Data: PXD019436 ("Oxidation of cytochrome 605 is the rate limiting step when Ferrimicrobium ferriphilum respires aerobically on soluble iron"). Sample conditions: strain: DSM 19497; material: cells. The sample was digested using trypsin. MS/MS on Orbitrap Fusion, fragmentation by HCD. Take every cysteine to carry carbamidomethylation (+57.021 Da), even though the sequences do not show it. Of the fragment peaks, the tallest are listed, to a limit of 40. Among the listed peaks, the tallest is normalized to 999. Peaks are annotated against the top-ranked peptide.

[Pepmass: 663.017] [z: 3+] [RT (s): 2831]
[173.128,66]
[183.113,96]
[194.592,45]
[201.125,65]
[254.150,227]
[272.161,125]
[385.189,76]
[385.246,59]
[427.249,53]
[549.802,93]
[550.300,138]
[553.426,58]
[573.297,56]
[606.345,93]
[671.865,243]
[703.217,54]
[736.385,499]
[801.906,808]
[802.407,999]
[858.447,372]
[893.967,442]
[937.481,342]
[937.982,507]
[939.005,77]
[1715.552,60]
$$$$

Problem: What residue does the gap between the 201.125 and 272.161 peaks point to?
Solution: The separation is 71.036, consistent with alanine (A) at residue mass 71.037.

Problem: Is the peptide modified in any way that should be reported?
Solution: Negative.

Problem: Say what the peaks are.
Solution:
mz,ion
549.80,y9++
606.35,y10++ +I
671.87,y11++ +M
736.39,y12++ +E
801.91,y13++ +M
858.45,y14++ +L
893.97,y15++ +A
937.48,y16++ +S
201.13,b2 +LS
272.16,b3 +A
385.25,b4 +L
183.11,b2-H2O
254.15,b3-H2O
173.13,a2
802.41,y13++ isotope
937.98,y16++ isotope

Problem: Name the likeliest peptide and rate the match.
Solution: LSALMEMIPELLEEGRR, 99%

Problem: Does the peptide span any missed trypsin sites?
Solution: Missed sites: 1, after R16.